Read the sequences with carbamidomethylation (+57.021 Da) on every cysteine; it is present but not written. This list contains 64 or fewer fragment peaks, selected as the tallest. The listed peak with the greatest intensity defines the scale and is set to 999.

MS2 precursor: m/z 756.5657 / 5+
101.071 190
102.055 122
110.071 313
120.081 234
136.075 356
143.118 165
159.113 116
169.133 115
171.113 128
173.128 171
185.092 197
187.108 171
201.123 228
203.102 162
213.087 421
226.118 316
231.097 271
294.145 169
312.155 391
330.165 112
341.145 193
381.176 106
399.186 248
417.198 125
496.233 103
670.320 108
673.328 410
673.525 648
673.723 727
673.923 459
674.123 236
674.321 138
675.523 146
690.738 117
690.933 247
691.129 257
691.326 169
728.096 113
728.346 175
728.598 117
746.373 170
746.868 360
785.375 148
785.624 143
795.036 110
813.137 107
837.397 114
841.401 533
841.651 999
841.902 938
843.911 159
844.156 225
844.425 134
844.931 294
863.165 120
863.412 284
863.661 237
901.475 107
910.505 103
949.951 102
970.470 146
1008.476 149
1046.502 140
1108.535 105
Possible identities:
1. ETVSPQDIVQDAIHNFSPAYQHYTQQATHEAPR, probability 60%
Peak assignments:
101.071 190 immonium Q
102.055 122 a1+
110.071 313 immonium H
120.081 234 immonium F
136.075 356 immonium Y
143.118 165 unknown
159.113 116 unknown
169.133 115 unknown
171.113 128 unknown
173.128 171 unknown
185.092 197 unknown
187.108 171 unknown
201.123 228 unknown
203.102 162 a2+
213.087 421 b2-H2O+
226.118 316 unknown
231.097 271 b2+
294.145 169 unknown
312.155 391 b3-H2O+
330.165 112 b3+
341.145 193 internal PQD
381.176 106 unknown
399.186 248 b4-H2O+
417.198 125 b4+
496.233 103 unknown
670.320 108 unknown
673.328 410 unknown
673.525 648 unknown
673.723 727 unknown
673.923 459 unknown
674.123 236 unknown
674.321 138 unknown
675.523 146 unknown
690.738 117 unknown
690.933 247 unknown
691.129 257 unknown
691.326 169 unknown
728.096 113 unknown
728.346 175 unknown
728.598 117 unknown
746.373 170 unknown
746.868 360 unknown
785.375 148 unknown
785.624 143 unknown
795.036 110 y20+++
813.137 107 unknown
837.397 114 unknown
841.401 533 unknown
841.651 999 unknown
841.902 938 unknown
843.911 159 unknown
844.156 225 unknown
844.425 134 unknown
844.931 294 unknown
863.165 120 unknown
863.412 284 unknown
863.661 237 unknown
901.475 107 unknown
910.505 103 unknown
949.951 102 unknown
970.470 146 y25+++
1008.476 149 unknown
1046.502 140 y27+++
1108.535 105 unknown

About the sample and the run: The sample was prepared from Homo sapiens. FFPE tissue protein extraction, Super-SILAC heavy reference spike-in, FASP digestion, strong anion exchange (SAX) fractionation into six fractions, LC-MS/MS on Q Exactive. For digestion, trypsin was used. MS2 fragmentation method: HCD.